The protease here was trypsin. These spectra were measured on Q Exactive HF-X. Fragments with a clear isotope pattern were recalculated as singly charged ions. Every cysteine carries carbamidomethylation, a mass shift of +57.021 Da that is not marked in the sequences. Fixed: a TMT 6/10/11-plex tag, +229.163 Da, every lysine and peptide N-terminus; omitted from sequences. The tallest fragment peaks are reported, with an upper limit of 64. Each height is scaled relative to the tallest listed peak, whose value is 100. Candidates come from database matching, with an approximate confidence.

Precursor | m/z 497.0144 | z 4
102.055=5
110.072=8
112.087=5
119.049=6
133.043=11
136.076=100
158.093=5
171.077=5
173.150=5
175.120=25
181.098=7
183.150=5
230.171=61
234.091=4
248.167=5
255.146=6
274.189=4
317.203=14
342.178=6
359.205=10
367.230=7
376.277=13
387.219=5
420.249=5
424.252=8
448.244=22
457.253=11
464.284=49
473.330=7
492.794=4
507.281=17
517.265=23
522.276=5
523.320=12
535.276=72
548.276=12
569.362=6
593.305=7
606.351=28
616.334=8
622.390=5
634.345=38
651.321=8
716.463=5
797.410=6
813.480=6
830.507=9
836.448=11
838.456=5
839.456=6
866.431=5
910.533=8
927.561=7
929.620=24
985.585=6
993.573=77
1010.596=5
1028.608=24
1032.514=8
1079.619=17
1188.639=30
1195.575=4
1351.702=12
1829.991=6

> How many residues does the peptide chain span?
13 residues in total.

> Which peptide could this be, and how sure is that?
1. SMSVYCTPNKPSR	0.99

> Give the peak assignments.
136.08 is imm. Y, 535.28 is b3, 230.17 is intact tag, 464.28 is y6++, 634.35 is b4, 1188.64 is y8, 606.35 is a4, 175.12 is y1, 1028.61 is y7, 517.27 is b3-H2O, 448.24 is b2, 507.28 is a3, 317.20 is b1, 1351.70 is y9, 133.04 is imm. C(cam), 359.21 is y3, 830.51 is y5, 616.33 is b4-H2O, 910.53 is y6-NH3, 927.56 is y6, 569.36 is internal PNK, 797.41 is b5, 342.18 is y3-NH3, 813.48 is y5-NH3, 420.25 is a2, 158.09 is y1-NH3, 716.46 is y4, 1010.60 is y7-H2O, 112.09 is imm. R-NH3

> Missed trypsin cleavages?
None.

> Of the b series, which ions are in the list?
b1, b2, b3, b4 and b5.

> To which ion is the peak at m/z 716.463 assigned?
What appears at m/z 716.463 is y4, namely the last 4 residues (KPSR), charge 1+.

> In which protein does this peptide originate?
Sarcoplasmic/endoplasmic reticulum calcium ATPase 2 (ATP2A2, P16615), residues 493 to 505.